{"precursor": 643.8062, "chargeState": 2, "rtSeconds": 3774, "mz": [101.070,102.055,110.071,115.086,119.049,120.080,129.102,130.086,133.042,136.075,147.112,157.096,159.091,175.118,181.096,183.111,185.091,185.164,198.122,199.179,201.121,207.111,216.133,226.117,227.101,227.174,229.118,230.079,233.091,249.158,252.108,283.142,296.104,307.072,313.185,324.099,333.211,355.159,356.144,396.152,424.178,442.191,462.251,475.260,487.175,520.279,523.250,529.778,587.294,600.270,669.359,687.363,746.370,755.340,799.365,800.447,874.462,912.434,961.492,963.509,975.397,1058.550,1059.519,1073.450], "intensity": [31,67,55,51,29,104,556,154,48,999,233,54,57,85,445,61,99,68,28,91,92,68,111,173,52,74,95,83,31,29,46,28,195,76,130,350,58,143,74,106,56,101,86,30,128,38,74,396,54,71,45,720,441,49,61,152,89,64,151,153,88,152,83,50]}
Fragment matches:
y1 +K	147.112
y3 +SV	333.211
y4 +E	462.251
y6 +PQ	687.363
y7 +L	800.447
y8 +Y	963.509
b2 +YC[+57.0215]	324.099
y1-H2O	129.102
y1-NH3	130.086
y6-H2O	669.359
a2	296.104
int PQE	355.159
int PQES	442.191
imm. Q	101.070
imm. E	102.055
imm. C(cam)	133.042
imm. Y	136.075
Best hit: YC[+57.0215]YLPQESVK
Probability: 99%
PTMs: carbamidomethylation on C2; Precursor error: -2.7 ppm; Share of listed intensity explained: 47%; Protein match: HLCS (MEDL_61781, A0A8S3V5V8); Organism: Mytilus edulis; Residues the ladder does not order: Y1-C2, P5-Q6, S8-V9
Apparently also in the isolation window: LDPSKPEEMIK [z=2] - b2 229.118, y4 520.279, y6 746.370, y7 874.462, y8 961.492, y9 1058.550

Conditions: Biological source: Mytilus edulis. Conditions of this sample: material: digestive gland mitochondria; extract: phosphoprotein enrichment; treatment: normoxic control. Protease used: trypsin. Acquisition instrument: Q Exactive.